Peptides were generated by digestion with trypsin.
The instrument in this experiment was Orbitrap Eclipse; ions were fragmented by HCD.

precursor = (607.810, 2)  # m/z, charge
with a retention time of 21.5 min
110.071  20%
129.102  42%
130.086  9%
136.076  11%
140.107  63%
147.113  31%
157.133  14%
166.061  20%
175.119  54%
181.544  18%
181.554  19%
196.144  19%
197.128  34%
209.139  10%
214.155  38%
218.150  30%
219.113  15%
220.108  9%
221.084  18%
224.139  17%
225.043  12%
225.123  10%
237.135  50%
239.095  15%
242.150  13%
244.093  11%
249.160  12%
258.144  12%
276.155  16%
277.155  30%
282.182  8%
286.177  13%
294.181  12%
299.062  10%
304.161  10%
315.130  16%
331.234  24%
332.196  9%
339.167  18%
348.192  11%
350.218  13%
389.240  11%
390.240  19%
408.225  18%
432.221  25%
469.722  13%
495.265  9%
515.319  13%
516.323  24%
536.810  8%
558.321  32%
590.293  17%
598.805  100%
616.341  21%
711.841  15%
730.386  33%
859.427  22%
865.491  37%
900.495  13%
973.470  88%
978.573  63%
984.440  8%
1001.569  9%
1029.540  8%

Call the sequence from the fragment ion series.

The precursor ion (m/z 607.810, charge 2+) has a neutral mass of 1213.605 Da.

y ladder, starting at 19.018 for water plus a proton, read from the C-terminus:
y1 175.119: +156.101 = R
y2 304.161: +129.042 = E
y3 432.221: +128.060 = Q
y 616.341: +184.120 = a gap consistent with A + L/I
y 730.386: +114.045 = N
y 859.427: +129.041 = E
y 973.470: +114.043 = N
From the last y ion to the whole peptide (MH+): 241.14 = a gap consistent with L/I + Q

So far the sequence reads {241.14}NEN{184.120}QER, with masses in place of the unread parts.

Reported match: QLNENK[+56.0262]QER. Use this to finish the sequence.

241.14: QL, 241.143 by calculation
184.120: K[+56.0262], 184.121 by calculation
Peptide mass: 1213.605 Da (calculated).

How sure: highly likely
Peak labels: 175.119 = y1, 304.161 = y2, 432.221 = y3, 616.341 = y4, 730.386 = y5, 859.427 = y6, 973.470 = y7, 242.150 = b2, 224.139 = b2-H2O, 225.123 = b2-NH3, 339.167 = b3-NH3, 214.155 = a2, 598.805 = precursor-H2O++